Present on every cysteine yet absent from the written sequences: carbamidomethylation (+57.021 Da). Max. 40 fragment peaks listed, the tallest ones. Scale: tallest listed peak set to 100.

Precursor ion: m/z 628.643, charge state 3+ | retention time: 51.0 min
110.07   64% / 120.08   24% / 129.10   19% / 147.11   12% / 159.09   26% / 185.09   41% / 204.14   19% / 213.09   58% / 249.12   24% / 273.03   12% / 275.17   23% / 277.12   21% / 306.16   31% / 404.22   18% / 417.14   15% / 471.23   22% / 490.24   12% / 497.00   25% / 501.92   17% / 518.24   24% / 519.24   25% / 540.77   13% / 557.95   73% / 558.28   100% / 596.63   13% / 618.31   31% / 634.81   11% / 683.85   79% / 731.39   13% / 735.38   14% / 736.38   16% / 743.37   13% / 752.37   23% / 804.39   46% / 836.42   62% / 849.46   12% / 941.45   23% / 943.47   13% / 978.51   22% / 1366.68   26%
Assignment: PDPAHPNTLHWVDEAGK, firm, 99%
Modifications: none
Elemental formula: C84H122N24O26
Calculated mass: 1882.8962 Da
Share of listed intensity explained: 79%
Observed mass: 1882.907 Da
Ions assigned: 110.07: immonium H, 129.10: y1-H2O, 147.11: y1, 159.09: immonium W, 185.09: a2, 204.14: y2, 213.09: b2, 275.17: y3, 306.16: int PAH, 404.22: y4, 471.23: y8++, 490.24: a5, 518.24: b5, 519.24: y5, 540.77: b10++, 557.95: y15+++, 558.28: y15+++ 13C, 618.31: y6, 683.85: y12++, 743.37: y13-H2O++, 752.37: y13++, 804.39: y7, 836.42: y15++, 941.45: y8, 943.47: b9, 1366.68: y12

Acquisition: The sample analysed here came from Homo sapiens. Dissociation method: HCD.